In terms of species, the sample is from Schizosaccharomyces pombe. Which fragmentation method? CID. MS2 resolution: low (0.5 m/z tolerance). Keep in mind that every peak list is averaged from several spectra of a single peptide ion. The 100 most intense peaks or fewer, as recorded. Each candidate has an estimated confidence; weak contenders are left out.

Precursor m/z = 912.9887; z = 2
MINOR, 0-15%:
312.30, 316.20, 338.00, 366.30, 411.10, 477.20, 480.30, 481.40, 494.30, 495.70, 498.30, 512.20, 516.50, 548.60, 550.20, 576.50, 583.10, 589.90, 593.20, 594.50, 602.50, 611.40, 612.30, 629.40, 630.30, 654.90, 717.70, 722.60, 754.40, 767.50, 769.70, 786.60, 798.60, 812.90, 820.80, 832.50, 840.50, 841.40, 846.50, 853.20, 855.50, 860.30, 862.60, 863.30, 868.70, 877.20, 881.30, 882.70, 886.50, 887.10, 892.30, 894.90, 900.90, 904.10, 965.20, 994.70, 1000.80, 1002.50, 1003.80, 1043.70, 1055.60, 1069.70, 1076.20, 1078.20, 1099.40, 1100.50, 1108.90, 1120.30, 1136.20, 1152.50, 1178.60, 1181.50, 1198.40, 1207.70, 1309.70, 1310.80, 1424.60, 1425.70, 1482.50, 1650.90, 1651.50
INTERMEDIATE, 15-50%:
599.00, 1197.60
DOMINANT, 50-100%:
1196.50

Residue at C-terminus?
R (arginine).

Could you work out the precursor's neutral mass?
1823.963 Da, found by subtracting 1.00728 from the m/z and multiplying the difference by 2.

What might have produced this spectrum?
1. TVSIDIPPGIDDNTVLR, very high

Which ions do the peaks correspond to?
- b5-H2O, 498.30
- y11++, 599.00
- b6-H2O, 611.40
- b6-H2O isotope, 612.30
- b6, 629.40
- b6 isotope, 630.30
- y15++, 812.90
- y7, 832.50
- y9, 1002.50
- y10, 1099.40
- y10 isotope, 1100.50
- y11-H2O, 1178.60
- y11, 1196.50
- y11 isotope, 1197.60
- y13, 1424.60
- y13 isotope, 1425.70

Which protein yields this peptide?
DnaJ homolog 1, mitochondrial (mdj1, P87239), residues 310 to 326.